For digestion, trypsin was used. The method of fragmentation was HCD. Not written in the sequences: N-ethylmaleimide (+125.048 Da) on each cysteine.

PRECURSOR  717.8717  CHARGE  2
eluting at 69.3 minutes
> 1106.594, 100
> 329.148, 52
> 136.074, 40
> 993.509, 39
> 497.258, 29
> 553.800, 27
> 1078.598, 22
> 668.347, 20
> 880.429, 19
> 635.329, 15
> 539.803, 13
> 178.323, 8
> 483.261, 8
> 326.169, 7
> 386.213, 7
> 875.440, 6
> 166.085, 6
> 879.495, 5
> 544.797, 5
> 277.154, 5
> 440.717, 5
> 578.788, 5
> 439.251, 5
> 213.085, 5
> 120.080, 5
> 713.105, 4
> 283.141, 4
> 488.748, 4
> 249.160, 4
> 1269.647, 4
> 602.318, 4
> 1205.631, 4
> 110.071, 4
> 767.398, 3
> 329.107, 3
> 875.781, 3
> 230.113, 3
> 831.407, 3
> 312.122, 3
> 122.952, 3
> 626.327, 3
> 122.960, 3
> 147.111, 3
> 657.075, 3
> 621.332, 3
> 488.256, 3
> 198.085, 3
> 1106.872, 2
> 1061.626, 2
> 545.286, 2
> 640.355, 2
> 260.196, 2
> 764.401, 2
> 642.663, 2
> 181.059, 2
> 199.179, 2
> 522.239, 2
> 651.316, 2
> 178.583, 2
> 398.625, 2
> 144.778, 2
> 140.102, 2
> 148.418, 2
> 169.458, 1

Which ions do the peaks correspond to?
y1 166.085
y2 329.148
y6 767.398
y10 1205.631
b2 230.113
b3 386.213
b4 483.261
b6 668.347
b8 880.429
b8++ 440.717
b9 993.509
b9++ 497.258
b10 1106.594
b10++ 553.800
b11 1269.647
b11++ 635.329
b2-NH3 213.085
b6-NH3 651.316
b9-H2O++ 488.256
b9-NH3++ 488.748
b10-H2O++ 544.797
b10-NH3++ 545.286
b11-H2O++ 626.327
a6 640.355
a10 1078.598
int IY-CO 249.160
int IY 277.154
int PGQ 283.141
int PDL 326.169
int PDLI 439.251
int PDLIY 602.318
imm F 120.080
imm Y 136.074

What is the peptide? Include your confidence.
TQRPGQPDLIYF (prob. 0.99)

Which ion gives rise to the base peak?
m/z 1106.594 is labelled b10, which refers to the first 10 residues (TQRPGQPDLI), charge 1+.

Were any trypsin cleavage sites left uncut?
Missed cleavages: none.

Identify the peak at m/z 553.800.
The identity of the m/z 553.800 peak is b10++: the first 10 residues (TQRPGQPDLI), charge 2+.